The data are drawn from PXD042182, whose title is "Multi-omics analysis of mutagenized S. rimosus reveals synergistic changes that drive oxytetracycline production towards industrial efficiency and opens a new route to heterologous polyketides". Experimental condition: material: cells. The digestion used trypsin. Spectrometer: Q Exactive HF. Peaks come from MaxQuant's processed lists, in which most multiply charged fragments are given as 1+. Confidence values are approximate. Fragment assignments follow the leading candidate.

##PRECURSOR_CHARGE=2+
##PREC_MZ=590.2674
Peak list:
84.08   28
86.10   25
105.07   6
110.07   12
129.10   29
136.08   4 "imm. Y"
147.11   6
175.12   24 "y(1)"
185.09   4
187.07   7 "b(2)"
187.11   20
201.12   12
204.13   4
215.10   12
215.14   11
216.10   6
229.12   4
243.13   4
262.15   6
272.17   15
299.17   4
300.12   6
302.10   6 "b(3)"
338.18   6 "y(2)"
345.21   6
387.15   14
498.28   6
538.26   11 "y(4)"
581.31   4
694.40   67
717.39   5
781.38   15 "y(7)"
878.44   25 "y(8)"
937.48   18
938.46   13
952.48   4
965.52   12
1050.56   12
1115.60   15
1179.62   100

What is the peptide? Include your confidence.
1. ADDPSGVAEYR, high, 99%

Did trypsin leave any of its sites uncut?
Zero missed sites.

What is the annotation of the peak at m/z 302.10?
m/z 302.10 is b(3): the first 3 residues (ADD), charge 1+.

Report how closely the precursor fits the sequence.
Against the calculated m/z of 590.2675, the error is -0.1 ppm.

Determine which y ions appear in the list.
y1, y2, y4, y7 and y8.